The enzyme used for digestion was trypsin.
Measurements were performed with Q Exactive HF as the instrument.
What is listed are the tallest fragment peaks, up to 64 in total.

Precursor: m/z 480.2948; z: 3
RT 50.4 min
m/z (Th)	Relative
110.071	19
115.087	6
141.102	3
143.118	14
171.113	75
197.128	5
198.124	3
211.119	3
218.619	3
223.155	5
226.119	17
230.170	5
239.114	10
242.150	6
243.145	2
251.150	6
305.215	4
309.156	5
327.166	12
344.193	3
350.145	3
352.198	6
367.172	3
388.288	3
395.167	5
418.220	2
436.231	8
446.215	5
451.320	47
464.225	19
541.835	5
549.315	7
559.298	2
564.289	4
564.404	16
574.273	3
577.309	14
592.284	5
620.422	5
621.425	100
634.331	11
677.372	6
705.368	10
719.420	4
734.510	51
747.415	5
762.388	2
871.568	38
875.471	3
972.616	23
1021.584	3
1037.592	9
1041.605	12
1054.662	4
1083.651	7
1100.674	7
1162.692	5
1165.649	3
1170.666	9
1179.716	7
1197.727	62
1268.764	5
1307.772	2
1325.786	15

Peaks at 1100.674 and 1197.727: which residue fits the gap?
The residue matching the gap of 97.053 is proline (P), residue mass 97.053.

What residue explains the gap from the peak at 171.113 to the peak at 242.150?
A difference of 71.037 is observed; it matches alanine (A), residue mass 71.037.

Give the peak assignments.
- y1 +K[TMTpro], 451.32
- y2 +L, 564.40
- y3 +G, 621.43
- y4 +L, 734.51
- y5 +H, 871.57
- y6 +T, 972.62
- y7 +Q, 1100.67
- y8 +P, 1197.73
- y9 +A, 1268.76
- y10 +G, 1325.79
- b2 +LG, 171.11
- b3 +A, 242.15
- b7, 705.37
- b9 +LG, 875.47
- y7-NH3, 1083.65
- y7-H2O(2+), 541.84
- y8-H2O, 1179.72
- y10-H2O, 1307.77
- a2, 143.12
- a7, 677.37
- internal PQ-CO, 198.12
- internal TH-CO, 211.12
- internal HL-CO, 223.16
- internal PQ, 226.12
- internal TH, 239.11
- internal HL, 251.15
- internal PQT-H2O, 309.16
- internal PQT, 327.17
- internal THL, 352.20
- internal QTH, 367.17
- internal PQTH, 464.23
- internal PQTHL, 577.31
- internal PQTHLG, 634.33
- immonium H, 110.07
- tag ion, 305.22

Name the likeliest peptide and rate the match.
1. LGAPQTHLGLK[TMTpro]: high

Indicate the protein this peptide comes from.
EF-hand domain-containing protein D2 (Efhd2, Q4FZY0), residues 123 to 133 (not unique: other genes encoding it, 1).

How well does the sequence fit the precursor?
The theoretical value, m/z 480.2949, yields a relative error of -0.2 ppm.